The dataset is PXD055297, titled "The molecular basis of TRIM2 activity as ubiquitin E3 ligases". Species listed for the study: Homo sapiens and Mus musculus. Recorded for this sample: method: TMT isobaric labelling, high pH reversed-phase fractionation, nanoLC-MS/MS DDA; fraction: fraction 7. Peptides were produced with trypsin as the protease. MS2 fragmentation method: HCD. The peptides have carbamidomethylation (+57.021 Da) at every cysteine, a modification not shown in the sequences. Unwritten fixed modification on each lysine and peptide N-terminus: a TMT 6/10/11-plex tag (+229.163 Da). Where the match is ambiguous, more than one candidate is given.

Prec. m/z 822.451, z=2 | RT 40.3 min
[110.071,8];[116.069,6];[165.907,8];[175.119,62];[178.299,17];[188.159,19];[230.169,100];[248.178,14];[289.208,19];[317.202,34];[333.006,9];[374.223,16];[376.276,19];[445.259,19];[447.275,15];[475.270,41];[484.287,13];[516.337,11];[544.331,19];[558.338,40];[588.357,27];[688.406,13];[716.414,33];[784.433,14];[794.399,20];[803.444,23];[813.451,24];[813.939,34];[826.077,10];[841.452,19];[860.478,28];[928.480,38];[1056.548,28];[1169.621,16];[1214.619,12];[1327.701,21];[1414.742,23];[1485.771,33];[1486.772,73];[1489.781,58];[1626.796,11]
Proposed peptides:
1. SGTIQSGPEGNLVR: 0.99
Molecular formula: C66[13C]4H119N20[15N]O24
Calculated monoisotopic mass: 1642.8841 Da
Explained intensity: 62%
Cleavages seen: 9 of 13
Protein match: Volume-regulated anion channel subunit LRRC8C (Lrrc8c, Q8R502)
Location: 196-209
Organism: Mus musculus
Residues the ladder does not order: P8-E9, G10-V13
Matched peaks:
230.169 whole tag
175.119 y1
475.270 b3
558.338 y5
928.480 y9
317.202 b1
813.939 precursor-NH3^2
716.414 b5
860.478 b7
1056.548 y10
588.357 b4
813.451 precursor-H2O^2
803.444 b6
1327.701 y13
289.208 a1
841.452 y8
1169.621 y11
374.223 b2
447.275 a3
784.433 y7
484.287 y4-NH3